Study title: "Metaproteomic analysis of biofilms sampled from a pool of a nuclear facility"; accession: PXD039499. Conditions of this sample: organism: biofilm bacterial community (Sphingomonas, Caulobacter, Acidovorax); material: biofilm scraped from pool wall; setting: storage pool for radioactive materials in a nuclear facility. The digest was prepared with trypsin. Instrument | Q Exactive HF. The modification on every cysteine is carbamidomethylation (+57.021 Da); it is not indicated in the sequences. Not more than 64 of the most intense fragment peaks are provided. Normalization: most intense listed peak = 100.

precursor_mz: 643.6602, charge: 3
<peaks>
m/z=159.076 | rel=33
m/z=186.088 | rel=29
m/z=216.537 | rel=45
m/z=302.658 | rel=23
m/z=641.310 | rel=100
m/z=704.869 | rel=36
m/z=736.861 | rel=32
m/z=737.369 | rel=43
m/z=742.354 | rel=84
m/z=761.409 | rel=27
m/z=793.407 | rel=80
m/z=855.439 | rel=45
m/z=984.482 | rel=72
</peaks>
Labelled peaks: 641.310 -> y6, 742.354 -> y7 +T, 855.439 -> y8 +L, 984.482 -> y9 +E, 736.861 -> y14^2, 793.407 -> y15^2 +L, 159.076 -> b2 +GT, 704.869 -> y14-CH4SO^2, 761.409 -> y15-CH4SO^2, 186.088 -> GQ internal, 737.369 -> y14^2 M+1
Match: GTGQLGGM(ox)KVELTGSHNAR - fairly high, 90%
Modifications: oxidation on M8 | Formula: C78H133N27O28S | Monoisotopic mass: 1927.9534 Da | Precursor error: +2.8 ppm | Bond coverage: 7 of 18 | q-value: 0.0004 | Measured neutral mass: 1927.959 Da | Order taken from the database: G1-T2, G3-Q4, G6-V10, G14-R19